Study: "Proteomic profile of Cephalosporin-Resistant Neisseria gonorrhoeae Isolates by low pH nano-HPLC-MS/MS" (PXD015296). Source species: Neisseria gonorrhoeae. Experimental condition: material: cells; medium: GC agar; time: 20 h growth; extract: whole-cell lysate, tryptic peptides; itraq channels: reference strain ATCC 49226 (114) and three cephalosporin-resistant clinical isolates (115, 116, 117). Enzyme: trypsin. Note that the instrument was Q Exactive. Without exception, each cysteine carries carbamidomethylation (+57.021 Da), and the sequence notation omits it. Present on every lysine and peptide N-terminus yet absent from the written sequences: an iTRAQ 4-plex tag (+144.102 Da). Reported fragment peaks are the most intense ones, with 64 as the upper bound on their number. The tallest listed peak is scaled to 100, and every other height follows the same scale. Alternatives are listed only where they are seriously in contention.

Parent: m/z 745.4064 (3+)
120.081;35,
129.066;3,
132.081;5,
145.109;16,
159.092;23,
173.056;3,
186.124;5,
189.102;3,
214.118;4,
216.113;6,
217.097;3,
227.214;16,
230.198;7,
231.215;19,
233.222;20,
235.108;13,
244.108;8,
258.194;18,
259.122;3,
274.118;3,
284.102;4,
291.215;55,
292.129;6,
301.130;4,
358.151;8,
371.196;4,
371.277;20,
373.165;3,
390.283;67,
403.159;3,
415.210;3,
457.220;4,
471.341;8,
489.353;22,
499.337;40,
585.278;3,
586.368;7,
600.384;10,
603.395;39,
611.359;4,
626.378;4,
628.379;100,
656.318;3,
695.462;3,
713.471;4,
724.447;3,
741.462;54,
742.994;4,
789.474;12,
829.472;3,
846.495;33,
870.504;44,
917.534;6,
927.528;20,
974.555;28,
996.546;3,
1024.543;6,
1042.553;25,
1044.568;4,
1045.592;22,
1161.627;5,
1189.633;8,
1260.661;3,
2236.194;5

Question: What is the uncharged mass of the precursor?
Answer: A neutral mass of 2233.197 Da follows from (m/z − 1.00728) × 3.

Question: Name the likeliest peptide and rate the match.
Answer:
#1 IIQELEGN(+0.98)FAGAGWNVVK: very high

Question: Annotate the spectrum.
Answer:
120.081: imm F
129.066: int AG
145.109: tag ion
159.092: imm W
173.056: int GN(+0.98)
186.124: int NV-CO
214.118: int NV
216.113: int GW-CO
230.198: a1
244.108: int GW
258.194: b1
291.215: y1
301.130: int WN
358.151: int GWN
371.277: b2
390.283: y2
457.220: int GWNV
471.341: a3
489.353: y3
499.337: b3
586.368: y4-NH3
600.384: a4
603.395: y4
628.379: b4
713.471: a5
741.462: b5
789.474: y5
829.472: y6-NH3
846.495: y6
870.504: b6
917.534: y7
927.528: b7
974.555: y8
1024.543: b8-H2O
1042.553: b8
1045.592: y9
1161.627: a9
1189.633: b9
1260.661: b10

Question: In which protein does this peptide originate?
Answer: Pyruvate dehydrogenase E1 component (aceE, A0A1D3IEW3), residues 273 to 290.

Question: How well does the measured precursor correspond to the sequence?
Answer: theoretical_mz=745.4068; error=-0.6 ppm.

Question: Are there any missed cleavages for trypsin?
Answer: No missed cleavages.